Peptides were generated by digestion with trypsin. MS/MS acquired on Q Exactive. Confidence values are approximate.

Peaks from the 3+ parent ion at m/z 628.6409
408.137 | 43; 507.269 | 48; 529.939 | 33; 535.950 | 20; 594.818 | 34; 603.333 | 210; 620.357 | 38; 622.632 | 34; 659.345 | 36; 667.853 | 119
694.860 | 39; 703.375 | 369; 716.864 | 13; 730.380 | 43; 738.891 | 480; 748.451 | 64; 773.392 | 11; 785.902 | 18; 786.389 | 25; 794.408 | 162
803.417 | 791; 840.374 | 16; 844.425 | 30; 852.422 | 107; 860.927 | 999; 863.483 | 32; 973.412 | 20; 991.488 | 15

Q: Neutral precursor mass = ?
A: Neutral mass: 1882.901 Da; formula: (m/z − 1.00728) × 3.

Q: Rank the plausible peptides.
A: YDEAAEWRDKLGQFR, probability 0.99

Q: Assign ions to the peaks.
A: y4 at 507.27 | y5 at 620.36 | y6 at 748.45 | y7 at 863.48 | y9^2 at 603.33 | y10^2 at 667.85 | y11^2 at 703.38 | y12^2 at 738.89 | y13^2 at 803.42 | y14^2 at 860.93 | b3 at 408.14 | y9-17^2 at 594.82 | y10-17^2 at 659.35 | y11-17^2 at 694.86 | y12-17^2 at 730.38 | y13-18^2 at 794.41 | y14-17^2 at 852.42 | precursor-18^3 at 622.63

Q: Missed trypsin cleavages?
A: The chain stayed uncut after R8 and K10, which makes 2.